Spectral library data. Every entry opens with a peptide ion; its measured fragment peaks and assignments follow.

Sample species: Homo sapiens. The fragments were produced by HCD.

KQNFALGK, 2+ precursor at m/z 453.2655
118.444 2
120.081 3 <Imm-F>
123.301 2
129.103 100 <y1-H2O>
130.087 17 <y1-NH3>
130.095 2
139.259 2
141.102 3
147.113 19 <y1>
186.124 20 <y2-H2O>
187.108 4 <y2-NH3>
204.135 48 <y2>
205.069 12
217.141 2
222.125 5
225.101 3
231.098 4
239.151 6 <b2-H2O>
240.136 11 <b2-NH3>
262.120 12
291.085 3
306.012 5
314.866 2
317.221 24 <y3>
327.080 11
333.157 27 <int NFA>
338.884 48
339.883 5
356.894 41
368.974 3
369.127 33
372.170 3
373.151 7
374.905 39
388.260 6 <y4>
390.179 6 <int QNF>
411.175 12
416.859 3
435.745 4
438.325 3
443.207 7
444.192 18
444.752 11 <precursor-NH3(2+)>
454.977 7
459.169 3
487.305 4
501.240 4
535.326 6 <y5>
540.245 3
572.279 9 <b5-NH3>
573.294 4
589.314 6 <b5>
616.344 11
649.368 24 <y6>
759.417 5 <b7>
760.401 24 <y7-NH3>
777.428 22 <y7>
801.472 4
Estimated confidence: confident

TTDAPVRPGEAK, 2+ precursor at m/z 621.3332
112.077 3
129.103 14 <y1-H2O>
130.087 31 <y1-NH3>
146.690 2
147.114 12 <y1>
157.098 12
159.078 5
160.477 2
172.539 2
175.109 28 <a2>
185.093 16 <b2-H2O>
200.141 4 <y2-H2O>
203.104 29 <b2>
203.120 3
218.152 34 <y2>
257.560 2
284.011 6
300.121 26 <b3-H2O>
318.131 40 <b3>
337.076 3
337.737 3
353.234 5 <int PVR>
361.174 4 <a4>
371.160 6 <b4-H2O>
389.165 7 <b4>
427.250 14 <y8(2+)>
462.770 47 <y9(2+)>
501.270 17 <y5>
520.283 14 <y10(2+)>
561.805 4 <y11-H2O(2+)>
570.809 20 <y11(2+)>
590.312 4
636.355 6 <int PVRPGE>
657.373 12 <y6>
707.387 11
756.443 5 <y7>
828.584 4
835.489 12 <y8-H2O>
853.493 100 <y8>
911.469 4
924.529 35 <y9>
1024.516 22 <b10>
1039.562 54 <y10>
1095.544 5 <b11>
1113.562 6
Estimated confidence: confident

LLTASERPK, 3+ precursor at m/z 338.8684
111.116 2
120.080 5
129.102 14 <y1-H2O>
134.313 2
136.075 53
136.941 3
136.998 2
142.122 3
145.097 60
147.112 4 <y1>
153.088 15
169.134 4
173.091 28
175.119 16
187.130 3
187.143 28
197.128 5
199.180 45 <a2>
201.110 4
207.112 20
208.011 3
209.078 9
213.993 3
215.139 9
221.128 61
227.013 4
227.174 4 <b2>
231.020 4
239.086 17
244.166 6 <y2>
245.119 4
249.122 8
249.159 21
272.171 19
274.076 6
283.024 9
283.076 16
284.010 5
299.669 4 <y5-H2O(2+)>
308.674 5 <y5(2+)>
332.822 6
344.192 7 <y6(2+)>
385.712 7 <y7-H2O(2+)>
394.714 25 <y7(2+)>
400.264 5 <y3>
401.214 25
405.911 7
442.255 5 <y8-H2O(2+)>
444.225 5
444.280 24
488.245 5
514.298 6
529.309 8 <y4>
559.279 5
578.282 7
598.325 6 <y5-H2O>
616.340 100 <y5>
687.297 3
687.381 57 <y6>
688.374 26
691.334 14
788.425 20 <y7>
798.411 6
985.916 5
Estimated confidence: confident

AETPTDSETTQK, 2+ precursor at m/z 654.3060
110.698 4
110.702 5
110.709 10
129.103 7 <y1-H2O>
130.087 5 <y1-NH3>
147.114 7 <y1>
155.083 10
171.114 11 <int TP-CO>
173.093 37 <a2>
175.504 4
196.968 7
199.110 8 <int TP>
201.089 72 <b2>
213.088 8
213.994 10
237.557 5
256.005 7
256.099 4
256.130 6
258.146 6 <y2-NH3>
266.001 9
273.031 6
274.015 8
275.174 5 <y2>
280.017 5
284.011 100
284.125 6 <b3-H2O>
285.010 7
297.031 7
302.138 12 <b3>
313.027 43
314.137 8 <int PTD>
355.073 20
361.028 10
362.032 10
376.221 9 <y3>
442.839 20
454.978 10
464.972 12
465.954 8
477.269 9 <y4>
496.996 9
503.740 40 <y9(2+)>
506.985 8
515.252 6
545.255 8 <y10-H2O(2+)>
554.268 7 <y10(2+)>
693.347 47 <y6>
808.376 26 <y7>
809.367 10
909.420 36 <y8>
1006.483 55 <y9>
1007.468 44
1105.508 7
Estimated confidence: confident